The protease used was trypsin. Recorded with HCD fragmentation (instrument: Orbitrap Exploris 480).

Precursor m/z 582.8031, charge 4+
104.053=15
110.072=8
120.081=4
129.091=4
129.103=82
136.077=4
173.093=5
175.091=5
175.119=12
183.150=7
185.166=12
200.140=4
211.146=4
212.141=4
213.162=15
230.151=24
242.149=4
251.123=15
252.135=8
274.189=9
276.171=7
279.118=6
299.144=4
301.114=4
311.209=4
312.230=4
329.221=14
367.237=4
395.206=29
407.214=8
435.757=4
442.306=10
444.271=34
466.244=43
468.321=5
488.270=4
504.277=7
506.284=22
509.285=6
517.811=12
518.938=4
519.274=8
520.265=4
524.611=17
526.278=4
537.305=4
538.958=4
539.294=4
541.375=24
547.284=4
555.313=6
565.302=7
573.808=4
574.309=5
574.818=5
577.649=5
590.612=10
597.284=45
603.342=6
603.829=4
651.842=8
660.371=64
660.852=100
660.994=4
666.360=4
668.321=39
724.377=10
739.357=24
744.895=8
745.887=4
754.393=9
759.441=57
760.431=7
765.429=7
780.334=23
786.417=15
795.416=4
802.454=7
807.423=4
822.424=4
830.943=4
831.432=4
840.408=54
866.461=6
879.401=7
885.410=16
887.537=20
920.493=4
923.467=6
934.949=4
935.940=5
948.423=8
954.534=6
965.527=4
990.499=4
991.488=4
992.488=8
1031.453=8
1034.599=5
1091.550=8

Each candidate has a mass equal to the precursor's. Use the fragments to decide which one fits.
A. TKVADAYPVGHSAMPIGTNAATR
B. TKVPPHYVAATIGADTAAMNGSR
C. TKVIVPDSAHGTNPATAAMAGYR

C
Matching the b and y ions to the spectrum gives 5 for A, 6 for B and 18 for C.

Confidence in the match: very strong, 99%
Peaks accounted for: 660.852 -> b13++ | 840.408 -> y8 | 597.284 -> y5 | 466.244 -> y4 | 668.321 -> y6 | 395.206 -> y3 | 230.151 -> b2 | 739.357 -> y7 | 541.375 -> b5 | 885.410 -> y18-H2O++ | 786.417 -> b16-H2O++ | 213.162 -> internal VI | 104.053 -> Imm-M | 329.221 -> b3 | 185.166 -> internal VI-CO | 175.119 -> y1 | 442.306 -> b4 | 651.842 -> b13-H2O++ | 744.895 -> b15++ | 110.072 -> Imm-H | 866.461 -> b18++ | 923.467 -> b19-NH3++ | 173.093 -> internal AT | 212.141 -> b2-H2O | 934.949 -> y19-H2O++ | 991.488 -> y20-H2O++ | 136.077 -> Imm-Y | 603.829 -> b12++ | 299.144 -> y5++ | 830.943 -> b17++ | 795.416 -> b16++ | 822.424 -> b17-NH3++ | 990.499 -> y10-H2O | 312.230 -> internal VIV | 311.209 -> b3-H2O
Probably mixed in: MFKVGVTEVR [z=2] - 274.189 -> y2 | 279.118 -> b2 | 407.214 -> b3 | 504.277 -> y4 | 506.284 -> b4 | 660.371 -> y6 | 759.441 -> y7 | 887.537 -> y8 | 1034.599 -> y9